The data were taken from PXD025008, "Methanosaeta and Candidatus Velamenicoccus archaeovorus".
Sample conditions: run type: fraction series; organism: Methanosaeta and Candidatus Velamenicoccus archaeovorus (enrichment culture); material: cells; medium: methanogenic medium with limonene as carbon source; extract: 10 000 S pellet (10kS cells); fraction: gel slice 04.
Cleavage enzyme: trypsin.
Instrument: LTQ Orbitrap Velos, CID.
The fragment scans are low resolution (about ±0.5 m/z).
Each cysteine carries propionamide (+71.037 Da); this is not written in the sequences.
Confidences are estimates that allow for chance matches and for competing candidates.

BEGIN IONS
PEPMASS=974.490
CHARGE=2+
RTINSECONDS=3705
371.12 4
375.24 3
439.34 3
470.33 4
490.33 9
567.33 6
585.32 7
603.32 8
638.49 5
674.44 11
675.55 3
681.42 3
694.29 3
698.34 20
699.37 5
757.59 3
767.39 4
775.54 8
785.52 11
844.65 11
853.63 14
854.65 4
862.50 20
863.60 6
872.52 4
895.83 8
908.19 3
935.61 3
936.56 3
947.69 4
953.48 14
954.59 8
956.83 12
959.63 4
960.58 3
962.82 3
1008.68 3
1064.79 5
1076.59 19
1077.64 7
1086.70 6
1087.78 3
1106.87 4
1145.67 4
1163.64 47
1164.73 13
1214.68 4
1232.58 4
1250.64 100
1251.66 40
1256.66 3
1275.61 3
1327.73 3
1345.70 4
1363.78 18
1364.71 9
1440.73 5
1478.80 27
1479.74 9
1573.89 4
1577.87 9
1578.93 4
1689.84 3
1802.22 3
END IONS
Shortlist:
1) LEQVDISSVDSTALDDLK [very strong, 99%]
Elemental formula: C82H138N20O34; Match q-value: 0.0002; Neutral mass: 1946.965 Da
Fragment annotation:
| m/z | ion |
|---|---|
| 371.12 | b3 |
| 375.24 | y3 |
| 470.33 | b4 |
| 490.33 | y4 |
| 567.33 | b5-H2O |
| 585.32 | b5 |
| 603.32 | y5 |
| 674.44 | y6 |
| 675.55 | y6 13C |
| 681.42 | b6-NH3 |
| 698.34 | b6 |
| 699.37 | b6 13C |
| 767.39 | b7-H2O |
| 775.54 | y7 |
| 785.52 | b7 |
| 853.63 | y16 2+ |
| 862.50 | y8 |
| 863.60 | y8 13C |
| 872.52 | b8 |
| 953.48 | b9-H2O |
| 954.59 | b9-H2O 13C |
| 959.63 | y9-H2O |
| 1076.59 | y10 |
| 1077.64 | y10 13C |
| 1086.70 | b10 |
| 1087.78 | b10 13C |
| 1163.64 | y11 |
| 1164.73 | y11 13C |
| 1232.58 | y12-H2O |
| 1250.64 | y12 |
| 1251.66 | y12 13C |
| 1256.66 | b12-H2O |
| 1327.73 | b13-H2O |
| 1363.78 | y13 |
| 1364.71 | y13 13C |
| 1440.73 | b14-H2O |
| 1478.80 | y14 |
| 1479.74 | y14 13C |
| 1573.89 | b15 |
| 1577.87 | y15 |
| 1578.93 | y15 13C |